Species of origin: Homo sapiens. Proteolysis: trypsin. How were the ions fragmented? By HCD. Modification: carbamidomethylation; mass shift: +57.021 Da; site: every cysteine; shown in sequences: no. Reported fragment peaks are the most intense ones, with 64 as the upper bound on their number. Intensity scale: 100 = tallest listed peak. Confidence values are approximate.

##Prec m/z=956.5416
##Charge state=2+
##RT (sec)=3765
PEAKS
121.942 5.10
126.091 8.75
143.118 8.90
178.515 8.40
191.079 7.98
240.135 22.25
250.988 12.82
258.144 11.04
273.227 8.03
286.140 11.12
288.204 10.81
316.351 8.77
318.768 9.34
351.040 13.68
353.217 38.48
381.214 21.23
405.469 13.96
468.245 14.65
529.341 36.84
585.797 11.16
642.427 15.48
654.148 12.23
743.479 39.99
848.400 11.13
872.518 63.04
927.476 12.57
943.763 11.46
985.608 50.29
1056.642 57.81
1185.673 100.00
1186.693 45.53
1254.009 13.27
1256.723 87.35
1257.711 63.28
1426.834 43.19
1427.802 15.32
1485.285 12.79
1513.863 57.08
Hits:
* EVGISK[Acetyl]AEALETLQIIR, probability 0.99
PTMs: acetylation on K6 | Theoretical neutral mass: 1911.0677 Da | Precursor error: +0.5 ppm | Backbone bonds with an ion: 12 of 16 | Protein match: DNA repair protein RAD51 homolog 3 (RAD51C, O43502) | Location: 49-65 | Taxon: Homo sapiens | Neutral mass: 1911.069 Da
Annotation:
ion	m/z
y10	1185.673
y11	1256.723
y7	872.518
y9	1056.642
y13	1513.863
y8	985.608
y12	1426.834
y6	743.479
y4	529.341
b4-H2O	381.214
y5	642.427
b5-H2O	468.245
b9	927.476
b3	286.140
a3	258.144
y2	288.204
imm. K(ac)	143.118
imm. K(ac)-NH3	126.091